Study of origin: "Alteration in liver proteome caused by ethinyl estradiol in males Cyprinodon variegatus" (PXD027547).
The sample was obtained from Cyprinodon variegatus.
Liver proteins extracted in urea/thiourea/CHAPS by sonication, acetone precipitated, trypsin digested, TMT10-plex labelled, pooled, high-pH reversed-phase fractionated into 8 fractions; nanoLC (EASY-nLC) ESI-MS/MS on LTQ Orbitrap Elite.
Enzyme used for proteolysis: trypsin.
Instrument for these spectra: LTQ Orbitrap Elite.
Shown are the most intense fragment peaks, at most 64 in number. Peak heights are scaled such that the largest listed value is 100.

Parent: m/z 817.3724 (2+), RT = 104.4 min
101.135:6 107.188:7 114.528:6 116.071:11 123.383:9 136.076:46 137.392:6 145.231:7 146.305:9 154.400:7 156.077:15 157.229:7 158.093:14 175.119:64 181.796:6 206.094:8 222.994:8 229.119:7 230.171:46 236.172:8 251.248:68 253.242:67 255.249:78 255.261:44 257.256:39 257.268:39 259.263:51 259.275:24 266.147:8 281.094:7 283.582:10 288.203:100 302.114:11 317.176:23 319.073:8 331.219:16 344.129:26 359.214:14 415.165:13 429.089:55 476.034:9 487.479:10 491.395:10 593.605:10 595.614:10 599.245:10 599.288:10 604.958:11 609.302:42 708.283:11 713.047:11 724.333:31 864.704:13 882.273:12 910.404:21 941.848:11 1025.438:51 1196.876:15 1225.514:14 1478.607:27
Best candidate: (+229.16)-EYSDWDAEAYR (confidence 0.99)
Share of listed intensity explained: 27%
Backbone bonds with an ion: 7 of 10
Protein match: Chromosomal protein D1-like (A0A3Q2G1P9)
Order taken from the database: Y2-S3, A7-E8, A9-Y10
Matched peaks:
136.076 → Imm-Y
158.093 → y1-NH3
175.119 → y1
230.171 → cleaved tag
331.219 → a1
359.214 → b1
609.302 → b3
724.333 → b4
910.404 → b5
1025.438 → b6
1225.514 → b8